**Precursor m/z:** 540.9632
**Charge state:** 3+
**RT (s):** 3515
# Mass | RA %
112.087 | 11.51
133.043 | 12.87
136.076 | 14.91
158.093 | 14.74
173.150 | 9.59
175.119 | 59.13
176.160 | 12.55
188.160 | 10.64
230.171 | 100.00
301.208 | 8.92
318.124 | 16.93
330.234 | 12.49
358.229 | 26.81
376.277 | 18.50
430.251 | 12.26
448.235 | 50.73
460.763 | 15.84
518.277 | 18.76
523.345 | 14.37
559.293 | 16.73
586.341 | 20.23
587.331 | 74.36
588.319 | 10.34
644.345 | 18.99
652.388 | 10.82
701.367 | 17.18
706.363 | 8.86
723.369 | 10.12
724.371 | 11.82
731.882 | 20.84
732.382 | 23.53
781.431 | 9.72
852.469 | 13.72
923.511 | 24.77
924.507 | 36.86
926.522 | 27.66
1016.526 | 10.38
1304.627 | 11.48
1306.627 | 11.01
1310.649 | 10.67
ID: (+229.16)-QLDDK(+229.16)DIC(+57.02)R
Probability correct: 99%
Elemental formula: C62[13C]8H119N17[15N]2O22S
Calculated mass: 1619.8707 Da
Precursor error: -1.8 ppm
Intensity explained: 55%
Order not shown by the fragments: L2-D3, K5-D6, I7-C8
Fragment annotation: y(1) 175.119, y(3) 448.235, y(5)++ 460.763, y(6)++ 518.277, b(1) 358.229, b(3) 586.341, b(4) 701.367, b(6)++ 587.331, y(1)-NH3 158.093, y(2)-NH3 318.124, a(1) 330.234, internal DDK(+229.16) 588.319, imm R-NH3 112.087, imm C(cam) 133.043, tag ion 230.171

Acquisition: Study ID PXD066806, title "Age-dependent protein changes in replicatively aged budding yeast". The sample originates from Saccharomyces cerevisiae. Recorded for this sample: strain: BY4743 (diploid); material: isolated nuclei. The enzyme used for digestion was trypsin. Which instrument? Q Exactive.